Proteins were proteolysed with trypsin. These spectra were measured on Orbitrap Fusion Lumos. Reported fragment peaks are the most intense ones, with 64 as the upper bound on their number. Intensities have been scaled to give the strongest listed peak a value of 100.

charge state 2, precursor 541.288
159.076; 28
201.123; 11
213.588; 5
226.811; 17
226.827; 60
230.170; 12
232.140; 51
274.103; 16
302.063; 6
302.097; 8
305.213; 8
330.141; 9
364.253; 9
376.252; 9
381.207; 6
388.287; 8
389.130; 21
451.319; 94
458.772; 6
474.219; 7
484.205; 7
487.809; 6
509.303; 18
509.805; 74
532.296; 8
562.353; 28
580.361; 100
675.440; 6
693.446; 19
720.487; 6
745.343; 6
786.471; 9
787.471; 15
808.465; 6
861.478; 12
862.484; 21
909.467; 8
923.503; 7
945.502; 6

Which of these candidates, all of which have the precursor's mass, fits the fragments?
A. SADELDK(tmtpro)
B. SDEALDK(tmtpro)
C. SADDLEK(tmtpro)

C; SADDLEK(tmtpro). Looking at matched b and y ions, we get 5 for A, 1 for B and 8 for C.

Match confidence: 99%
Peak labels: {"451.319": "y1", "580.361": "y2", "693.446": "y3", "808.465": "y4", "923.503": "y5", "159.076": "b2", "274.103": "b3", "389.130": "b4", "562.353": "y2-H2O", "675.440": "y3-H2O", "484.205": "b5-H2O", "302.097": "internal ADD", "305.213": "whole tag"}